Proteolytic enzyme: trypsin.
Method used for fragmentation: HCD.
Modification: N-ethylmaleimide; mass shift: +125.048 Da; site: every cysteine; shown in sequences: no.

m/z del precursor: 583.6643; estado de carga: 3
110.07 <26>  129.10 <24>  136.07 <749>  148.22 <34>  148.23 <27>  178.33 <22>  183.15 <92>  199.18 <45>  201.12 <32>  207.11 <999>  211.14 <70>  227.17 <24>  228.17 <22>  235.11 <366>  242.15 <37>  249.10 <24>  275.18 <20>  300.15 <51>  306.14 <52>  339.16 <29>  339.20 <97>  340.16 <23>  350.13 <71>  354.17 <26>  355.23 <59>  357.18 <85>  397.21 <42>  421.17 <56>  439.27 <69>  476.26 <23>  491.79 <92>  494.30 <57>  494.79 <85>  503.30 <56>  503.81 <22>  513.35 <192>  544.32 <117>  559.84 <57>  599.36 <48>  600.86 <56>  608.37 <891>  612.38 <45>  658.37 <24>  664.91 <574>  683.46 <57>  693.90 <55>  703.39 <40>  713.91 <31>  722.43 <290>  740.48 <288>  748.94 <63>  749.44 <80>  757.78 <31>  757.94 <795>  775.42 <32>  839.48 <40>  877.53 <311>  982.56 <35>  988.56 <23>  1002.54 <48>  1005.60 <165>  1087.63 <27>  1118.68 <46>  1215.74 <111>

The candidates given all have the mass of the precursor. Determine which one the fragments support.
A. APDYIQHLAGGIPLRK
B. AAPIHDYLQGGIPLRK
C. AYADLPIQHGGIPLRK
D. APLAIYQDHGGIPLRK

C. Matched b and y ions stand at 4 for A, 4 for B, 18 for C and 6 for D.

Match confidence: near certain, 99%
Fragment matches: 207.11 -> a2 | 608.37 -> y11(2+) | 757.94 -> y14(2+) | 136.07 -> imm. Y | 664.91 -> y12(2+) | 235.11 -> b2 | 877.53 -> y8 | 722.43 -> y13(2+) | 740.48 -> y7 | 513.35 -> y4 | 1005.60 -> y9 | 1215.74 -> y11 | 339.20 -> PIQ internal | 183.15 -> LP-CO internal | 494.79 -> y9-NH3(2+) | 749.44 -> y14-NH3(2+) | 350.13 -> YAD internal | 211.14 -> LP internal | 439.27 -> y8(2+) | 748.94 -> y14-H2O(2+) | 559.84 -> y10(2+) | 683.46 -> y6 | 503.30 -> y9(2+) | 421.17 -> b4 | 306.14 -> b3 | 300.15 -> ADL internal | 1118.68 -> y10 | 397.21 -> ADLP internal | 839.48 -> y15(2+) | 242.15 -> IQ internal | 713.91 -> y13-NH3(2+) | 110.07 -> imm. H | 129.10 -> y1-H2O | 476.26 -> PIQH internal | 988.56 -> y9-NH3